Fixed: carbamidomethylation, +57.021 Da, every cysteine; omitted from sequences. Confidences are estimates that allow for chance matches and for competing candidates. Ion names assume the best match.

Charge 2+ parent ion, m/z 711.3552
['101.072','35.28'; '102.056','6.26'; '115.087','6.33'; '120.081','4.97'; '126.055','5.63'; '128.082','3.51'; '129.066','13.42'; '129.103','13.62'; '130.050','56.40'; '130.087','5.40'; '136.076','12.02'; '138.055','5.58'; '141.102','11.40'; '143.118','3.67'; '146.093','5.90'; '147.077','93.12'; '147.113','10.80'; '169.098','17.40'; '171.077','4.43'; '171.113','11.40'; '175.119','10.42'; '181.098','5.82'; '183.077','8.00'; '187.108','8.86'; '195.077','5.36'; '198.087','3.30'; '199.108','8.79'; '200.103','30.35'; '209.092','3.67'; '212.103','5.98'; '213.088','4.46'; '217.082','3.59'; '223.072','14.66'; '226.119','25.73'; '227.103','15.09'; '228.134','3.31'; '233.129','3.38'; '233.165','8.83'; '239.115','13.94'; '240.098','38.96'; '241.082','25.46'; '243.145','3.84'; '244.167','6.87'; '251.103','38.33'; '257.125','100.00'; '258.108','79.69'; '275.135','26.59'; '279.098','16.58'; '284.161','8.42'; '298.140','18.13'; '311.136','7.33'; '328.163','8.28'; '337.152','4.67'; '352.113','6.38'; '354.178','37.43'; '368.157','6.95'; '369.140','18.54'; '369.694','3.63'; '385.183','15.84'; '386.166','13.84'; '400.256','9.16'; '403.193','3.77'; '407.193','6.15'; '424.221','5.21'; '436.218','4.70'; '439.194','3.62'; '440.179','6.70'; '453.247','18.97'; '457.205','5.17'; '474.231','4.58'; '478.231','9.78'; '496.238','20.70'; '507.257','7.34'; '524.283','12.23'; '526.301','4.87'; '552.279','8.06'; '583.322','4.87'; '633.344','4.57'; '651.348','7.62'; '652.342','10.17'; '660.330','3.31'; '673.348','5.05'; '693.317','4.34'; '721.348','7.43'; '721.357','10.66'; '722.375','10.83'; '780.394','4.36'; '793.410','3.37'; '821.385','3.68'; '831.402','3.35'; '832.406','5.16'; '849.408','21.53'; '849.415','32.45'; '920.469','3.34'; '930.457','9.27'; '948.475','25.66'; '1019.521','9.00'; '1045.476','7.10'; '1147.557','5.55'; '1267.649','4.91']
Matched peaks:
immonium Q 101.072
immonium E 102.056
y1-18 129.066
y1-17 130.050
a2 141.102
y1 147.077
b2 169.098
y2-18 257.125
y2-17 258.108
y2 275.135
b3 298.140
internal AQQ 328.163
internal PQQ 354.178
y3-18 385.183
y3-17 386.166
y3 403.193
internal PTPQ 424.221
internal PQQV 453.247
y4-17 457.205
y4 474.231
b5-18 478.231
b5 496.238
internal PQQVA 524.283
internal PTPQQ 552.279
internal PTPQQV 651.348
internal PQQVAQ 652.342
b7 721.348
b8-18 831.402
b8 849.408
b9-18 930.457
b9 948.475
b10 1019.521
b11 1147.557
Rank 1: APEPTPQQVAQQQ
Certainty: 99%
Modifications: none
Elemental formula: C60H96N18O22
Cleavages seen: 9 of 12
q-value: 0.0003
Species: Homo sapiens
Residues the ladder does not order: A1-P2, P4-T5, P6-Q7

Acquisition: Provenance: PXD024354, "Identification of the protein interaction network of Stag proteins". The material is from Homo sapiens. Experimental condition: strain: HCT116 RAD21-mAID-mClover OsTIR1; material: chromatin-bound protein immunoprecipitate. Digestion enzyme: trypsin. Instrument = Q Exactive. Fragment m/z values are singly charged equivalents where a charge could be assigned, and as recorded otherwise.